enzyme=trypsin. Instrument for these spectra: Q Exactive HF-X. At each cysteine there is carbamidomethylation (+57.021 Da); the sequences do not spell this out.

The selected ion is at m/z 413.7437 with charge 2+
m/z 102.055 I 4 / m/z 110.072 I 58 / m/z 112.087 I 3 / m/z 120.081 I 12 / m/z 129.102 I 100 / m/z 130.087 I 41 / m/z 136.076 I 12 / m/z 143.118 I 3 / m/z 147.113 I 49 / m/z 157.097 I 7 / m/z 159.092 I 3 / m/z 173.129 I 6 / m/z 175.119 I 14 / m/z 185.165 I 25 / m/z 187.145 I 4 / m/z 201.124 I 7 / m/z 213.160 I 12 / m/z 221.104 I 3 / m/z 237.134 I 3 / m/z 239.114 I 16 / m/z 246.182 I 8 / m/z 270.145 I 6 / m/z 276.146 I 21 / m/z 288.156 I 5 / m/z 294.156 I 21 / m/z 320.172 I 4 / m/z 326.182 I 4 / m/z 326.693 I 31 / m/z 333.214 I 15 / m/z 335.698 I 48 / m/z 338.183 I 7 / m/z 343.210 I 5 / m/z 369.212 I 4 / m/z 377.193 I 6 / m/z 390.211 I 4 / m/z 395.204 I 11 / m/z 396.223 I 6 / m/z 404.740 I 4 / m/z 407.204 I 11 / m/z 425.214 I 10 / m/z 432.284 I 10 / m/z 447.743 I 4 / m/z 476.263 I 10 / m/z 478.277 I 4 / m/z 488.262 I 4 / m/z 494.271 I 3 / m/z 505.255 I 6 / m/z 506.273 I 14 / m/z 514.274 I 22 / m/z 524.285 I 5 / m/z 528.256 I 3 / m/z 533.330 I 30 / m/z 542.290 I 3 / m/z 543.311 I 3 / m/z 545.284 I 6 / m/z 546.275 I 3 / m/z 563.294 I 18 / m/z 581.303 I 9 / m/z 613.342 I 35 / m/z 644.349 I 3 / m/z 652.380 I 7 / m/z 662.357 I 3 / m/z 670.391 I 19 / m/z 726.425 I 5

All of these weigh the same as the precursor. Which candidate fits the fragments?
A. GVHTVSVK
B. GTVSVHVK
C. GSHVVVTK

Pick A, GVHTVSVK. Matching the b and y ions to the spectrum gives 12 for A, 3 for B and 1 for C.

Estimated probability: 99%
Annotation:
110.072 → immonium H
129.102 → a2
130.087 → y1-NH3
147.113 → y1
157.097 → b2
173.129 → internal-TV-CO
201.124 → internal-TV
221.104 → internal-HT-H2O
237.134 → internal-VH
239.114 → internal-HT
246.182 → y2
270.145 → internal-TVS-H2O
276.146 → b3-H2O
288.156 → internal-TVS
294.156 → b3
320.172 → internal-VHT-H2O
326.693 → y6-H2O 2+
333.214 → y3
335.698 → y6 2+
338.183 → internal-VHT
377.193 → b4-H2O
395.204 → b4
404.740 → precursor-H2O 2+
425.214 → internal-HTVS
432.284 → y4
476.263 → b5-H2O
494.271 → b5
533.330 → y5
563.294 → b6-H2O
581.303 → b6
652.380 → y6-H2O
662.357 → b7-H2O
670.391 → y6